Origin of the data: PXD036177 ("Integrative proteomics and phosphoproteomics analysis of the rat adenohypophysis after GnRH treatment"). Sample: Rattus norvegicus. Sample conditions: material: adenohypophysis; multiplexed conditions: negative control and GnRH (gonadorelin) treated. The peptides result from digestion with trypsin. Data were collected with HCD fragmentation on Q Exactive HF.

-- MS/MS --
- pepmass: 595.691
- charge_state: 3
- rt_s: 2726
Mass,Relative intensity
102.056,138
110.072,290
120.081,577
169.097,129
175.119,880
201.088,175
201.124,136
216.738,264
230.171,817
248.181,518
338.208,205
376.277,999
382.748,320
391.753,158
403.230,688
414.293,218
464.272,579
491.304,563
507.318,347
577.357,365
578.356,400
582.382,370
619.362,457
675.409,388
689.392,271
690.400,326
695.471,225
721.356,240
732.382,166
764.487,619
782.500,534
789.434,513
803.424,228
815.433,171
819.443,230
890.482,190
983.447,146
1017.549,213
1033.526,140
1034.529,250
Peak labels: y1 at 376.277 | whole tag at 230.171 | b6-H2O at 764.487 | y2 at 491.304 | b6 at 782.500 | y3 at 619.362 | b4 at 582.382 | y4 at 690.400 | y5 at 819.443 | b5 at 695.471 | b2 at 414.293 | y6 at 890.482 | immonium E at 102.056
Best candidate: [TMT6plex]-IAPALSIAEAQDK[TMT6plex] - 0.99
Modifications: a TMT 6/10/11-plex tag on the N-terminus and a TMT 6/10/11-plex tag on K13
Calculated monoisotopic mass: 1784.0449 Da
Backbone bonds with an ion: 10 of 12
Protein match: Sorting nexin 19 (Snx19, D3ZXB9)
Protein positions: 737-749
Stretches of unproven order: I1-A2, P3-A4